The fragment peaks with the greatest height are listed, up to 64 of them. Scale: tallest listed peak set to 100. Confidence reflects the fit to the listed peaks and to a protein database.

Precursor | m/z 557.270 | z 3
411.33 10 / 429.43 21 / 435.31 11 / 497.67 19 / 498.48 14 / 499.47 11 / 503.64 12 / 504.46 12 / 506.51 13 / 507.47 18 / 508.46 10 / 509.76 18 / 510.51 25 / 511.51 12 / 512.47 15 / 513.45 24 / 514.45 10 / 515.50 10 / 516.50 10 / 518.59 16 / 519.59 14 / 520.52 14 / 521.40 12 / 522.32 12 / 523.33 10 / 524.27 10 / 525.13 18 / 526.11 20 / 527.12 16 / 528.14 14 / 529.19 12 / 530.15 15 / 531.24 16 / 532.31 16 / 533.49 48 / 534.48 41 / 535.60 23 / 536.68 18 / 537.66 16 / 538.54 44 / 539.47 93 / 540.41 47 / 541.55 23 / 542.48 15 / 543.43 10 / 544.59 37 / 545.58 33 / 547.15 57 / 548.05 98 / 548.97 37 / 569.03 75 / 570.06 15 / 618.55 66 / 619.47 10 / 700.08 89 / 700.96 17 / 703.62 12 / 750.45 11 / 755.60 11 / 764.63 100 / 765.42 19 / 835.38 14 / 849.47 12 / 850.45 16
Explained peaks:
y14^2 764.63
y13^2 700.08
y11^2 569.03
y12^2 618.55
y10^2 533.49
y8^2 429.43
b4 435.31
Shortlist:
* AAQ[+0.9840]YVAAHPGEVC[+57.0215]PAK | 0.85
PTMs: deamidation on Q3 and carbamidomethylation on C13
Monoisotopic mass: 1668.7930 Da
Precursor neutral mass: 1668.788 Da
Order not fixed by the main ion series: A7-H8, P9-K16

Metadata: Protease: trypsin. Spectra were acquired on LTQ Orbitrap Velos. MS2 resolution: low (0.5 m/z tolerance).